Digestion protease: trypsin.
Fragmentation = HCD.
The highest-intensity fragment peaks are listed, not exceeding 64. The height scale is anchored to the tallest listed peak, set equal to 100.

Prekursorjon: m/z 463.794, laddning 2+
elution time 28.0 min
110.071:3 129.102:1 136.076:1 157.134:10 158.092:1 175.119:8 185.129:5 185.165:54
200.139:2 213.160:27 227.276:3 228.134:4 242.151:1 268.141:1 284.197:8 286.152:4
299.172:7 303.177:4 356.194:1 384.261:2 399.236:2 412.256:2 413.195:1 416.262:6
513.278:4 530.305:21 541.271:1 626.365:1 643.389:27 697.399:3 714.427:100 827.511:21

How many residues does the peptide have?
The peptide has 8 residues.

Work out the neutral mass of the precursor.
Result 925.573 Da; calc: (m/z − 1.00728) × 2.

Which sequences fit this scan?
VLALNIQR
Probability correct: 0.99
Lower-ranked matches: none

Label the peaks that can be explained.
y(1) 175.119; y(2) 303.177; y(3) 416.262; y(4) 530.305; y(5) 643.389; y(6) 714.427; y(7) 827.511; b(2) 213.160; b(3) 284.197; y(1)-NH3 158.092; y(2)-NH3 286.152; y(3)-NH3 399.236; y(4)-NH3 513.278; y(5)-NH3 626.365; y(6)-NH3 697.399; a(2) 185.165; internal-LA-CO 157.134; internal-LA 185.129; internal-LN-CO 200.139; internal-LN 228.134; internal-IQ 242.151; internal-ALN 299.172; internal-NIQ 356.194; internal-LALN 412.256